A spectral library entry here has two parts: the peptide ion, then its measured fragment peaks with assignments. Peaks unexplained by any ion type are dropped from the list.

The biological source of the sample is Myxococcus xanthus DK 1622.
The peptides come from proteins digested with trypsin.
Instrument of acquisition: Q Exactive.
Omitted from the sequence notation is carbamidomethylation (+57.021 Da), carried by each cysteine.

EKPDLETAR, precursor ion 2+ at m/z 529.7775
84.045	5	E-H2O immonium
84.081	21	K-NH3 immonium
86.097	15	L/I immonium
102.056	6	a1
112.087	6	R-NH3 immonium
157.109	2	y1-H2O
158.092	5	y1-NH3
175.119	31	y1
240.134	66	b2-H2O
258.145	3	b2
347.205	10	y3
401.209	29	y7^2
455.211	3	int PDLE
458.235	2	y4-H2O
476.248	8	y4
520.769	5	p-H2O^2
589.330	33	y5
704.358	17	y6
784.378	3	y7-NH3
801.410	100	y7
Probability: 0.99

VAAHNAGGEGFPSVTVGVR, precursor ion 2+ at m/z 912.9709
171.113	17	b2
173.128	4	int VT-CO
175.119	31	y1
181.109	19	int AH-CO
187.108	7	int SV
201.124	5	int VT
209.104	22	int AH
252.109	39	int HN
280.139	4	int AAH
323.145	18	int AHN
331.208	24	y3
351.214	60	a4
379.209	56	b4
394.183	16	int AAHN
430.279	14	y4
476.226	6	b5-NH3
493.254	47	b5
531.325	27	y5
547.266	6	b6-NH3
564.286	42	b6
621.314	6	b7
792.399	62	y16^2
807.375	14	b9
814.478	85	y8
827.918	16	y17^2
863.436	6	y18^2
864.402	6	b10
903.961	17	p-H2O^2
904.458	43	p-NH3^2
961.545	12	y9
983.465	6	a11
1011.465	24	b11
1018.568	58	y10
1147.610	19	y11
1204.632	21	y12
1261.653	100	y13
1332.696	76	y14
1429.703	13	y15-NH3
1446.737	99	y15
Probability: 0.99

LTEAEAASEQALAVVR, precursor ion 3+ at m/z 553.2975
143.118	12	int AV-CO
157.134	14	int AL-CO
171.113	14	int AV
173.093	8	int EA-CO
175.119	51	y1
183.077	9	int EA-H2O
185.129	13	int AL
187.144	22	a2
189.087	9	int SE-CO
197.129	15	b2-H2O
199.072	33	int SE-H2O
200.103	8	int QA
201.087	20	int EA
215.139	20	b2
217.082	32	int SE
231.097	8	int TE
256.165	8	int ALA
257.160	16	y2-NH3
272.124	12	int AEA
274.187	19	y2
326.171	11	b3-H2O
345.140	8	int SEQ
373.256	36	y3
427.268	8	y4-NH3
444.293	100	y4
544.260	8	b5
557.377	82	y5
597.287	9	b6-H2O
615.299	13	b6
628.414	74	y6
686.336	10	b7
739.448	14	y7-NH3
755.353	9	b8-H2O
756.474	36	y7
972.547	11	y9
Probability: 0.99